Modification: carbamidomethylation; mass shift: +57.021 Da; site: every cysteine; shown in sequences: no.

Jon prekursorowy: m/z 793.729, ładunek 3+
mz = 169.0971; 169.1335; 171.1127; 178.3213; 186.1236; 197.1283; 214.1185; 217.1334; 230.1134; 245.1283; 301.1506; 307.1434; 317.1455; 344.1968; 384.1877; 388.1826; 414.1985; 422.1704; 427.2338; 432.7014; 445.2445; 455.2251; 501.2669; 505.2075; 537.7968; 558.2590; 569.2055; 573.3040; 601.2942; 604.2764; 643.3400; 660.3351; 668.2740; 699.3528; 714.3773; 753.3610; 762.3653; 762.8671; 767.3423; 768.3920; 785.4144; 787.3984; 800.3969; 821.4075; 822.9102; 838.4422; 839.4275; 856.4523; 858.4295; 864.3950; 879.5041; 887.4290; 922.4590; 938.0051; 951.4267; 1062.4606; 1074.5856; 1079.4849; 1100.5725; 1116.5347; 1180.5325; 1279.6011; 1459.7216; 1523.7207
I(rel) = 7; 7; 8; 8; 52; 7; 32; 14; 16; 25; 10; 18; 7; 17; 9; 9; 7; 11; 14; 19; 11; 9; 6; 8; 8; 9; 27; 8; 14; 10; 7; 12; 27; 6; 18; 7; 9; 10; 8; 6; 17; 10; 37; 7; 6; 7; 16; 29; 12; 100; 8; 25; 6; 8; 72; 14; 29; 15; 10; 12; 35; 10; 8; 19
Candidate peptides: {"NVSTAQIAAPFVTQSPVVM[Oxidation]DCK": "almost certain, 99%"}
PTMs: oxidation on M19 | Monoisotopic mass: 2378.1610 Da | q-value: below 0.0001
Interpreted peaks: y2 +CK 307.1434; y3 +D 422.1704; y4 +M[Oxidation] 569.2055; y5 +V 668.2740; y6 +V 767.3423; y7 +P 864.3950; y7++ 432.7014; y8 +S 951.4267; y9 +Q 1079.4849; y10 +T 1180.5325; y11 +V 1279.6011; y13 +PF 1523.7207; y13++ 762.3653; b2 +NV 214.1185; b3 +S 301.1506; b6 +TAQ 601.2942; b7 +I 714.3773; b8 +A 785.4144; b9 +A 856.4523; b11 +PF 1100.5725; y4-CH4SO 505.2075; y5-CH4SO 604.2764; y7-CH4SO 800.3969; y8-CH4SO 887.4290; y9-NH3 1062.4606; y10-CH4SO 1116.5347; y13-CH4SO 1459.7216; y13-H2O++ 753.3610; b4-H2O 384.1877; b5-H2O 455.2251; b8-NH3 768.3920; b9-H2O 838.4422; b9-NH3 839.4275; a2 186.1236; int. AP 169.0971; int. PV-CO 169.1335; int. PV 197.1283; int. PF-CO 217.1334; int. TQ 230.1134; int. PF 245.1283; int. TQS 317.1455; int. PFV 344.1968; int. STAQ 388.1826; int. TQSP 414.1985; int. PFVT 445.2445; int. PVVM[Oxidation]D 558.2590; int. PFVTQ 573.3040; int. PFVTQS 660.3351; y13++ M+1 762.8671

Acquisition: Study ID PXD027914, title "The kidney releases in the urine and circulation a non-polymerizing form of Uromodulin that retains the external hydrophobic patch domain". Recorded for this sample: organism: Homo sapiens; method: Orbitrap Fusion Lumos, trypsin digest, EThcD. Digest: trypsin. Note that fragmentation was by HCD.